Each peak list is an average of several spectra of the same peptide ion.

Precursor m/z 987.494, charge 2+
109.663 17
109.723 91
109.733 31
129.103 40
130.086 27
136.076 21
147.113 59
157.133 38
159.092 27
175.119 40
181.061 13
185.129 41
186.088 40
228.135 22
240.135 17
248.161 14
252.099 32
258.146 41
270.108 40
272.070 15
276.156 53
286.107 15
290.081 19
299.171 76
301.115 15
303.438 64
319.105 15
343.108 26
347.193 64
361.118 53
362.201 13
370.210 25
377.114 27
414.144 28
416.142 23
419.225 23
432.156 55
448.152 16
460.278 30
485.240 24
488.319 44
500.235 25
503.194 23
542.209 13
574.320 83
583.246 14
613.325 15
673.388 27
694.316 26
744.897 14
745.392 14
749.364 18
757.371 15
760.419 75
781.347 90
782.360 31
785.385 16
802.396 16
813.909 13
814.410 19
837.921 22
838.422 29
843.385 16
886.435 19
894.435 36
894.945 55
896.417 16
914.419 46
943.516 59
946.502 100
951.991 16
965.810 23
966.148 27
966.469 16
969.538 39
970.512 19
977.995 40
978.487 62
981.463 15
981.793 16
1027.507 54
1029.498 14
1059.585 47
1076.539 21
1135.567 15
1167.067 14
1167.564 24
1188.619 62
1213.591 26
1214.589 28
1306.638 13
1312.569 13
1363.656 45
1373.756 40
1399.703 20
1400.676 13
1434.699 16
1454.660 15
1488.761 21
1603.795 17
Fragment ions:
y1-H2O+: 129.103
y1-NH3+: 130.086
y1+: 147.113
a2+: 157.133
immonium W: 159.092
b2+: 185.129
y2-H2O+: 258.146
y2+: 276.156
internal NLA: 299.171
y3+: 347.193
y4+: 460.278
y5+: 574.320
b6-H2O+: 583.246
y6+: 673.388
y13++: 744.897
y13++ M+1: 745.392
y7+: 760.419
y14++: 802.396
b15++: 814.410
y15++: 837.921
y15++ M+1: 838.422
y16-H2O++: 886.435
y8+: 946.502
y17++: 951.991
parent-H2O++: 978.487
y9+: 1059.585
y10+: 1188.619
b11+: 1214.589
y12+: 1373.756
b13+: 1400.676
y13+: 1488.761
y14+: 1603.795
Potential peptides:
- ALN(+0.98)ADDGKEIWSVNLAEK (confidence 99%)
Formula: C86H136N22O31; Calculated mass: 1972.9742 Da; Explained intensity: 40%; Bonds covered: 16 of 17; Order taken from the database: G7-K8

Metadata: organism=Escherichia coli. Dissociation method: HCD.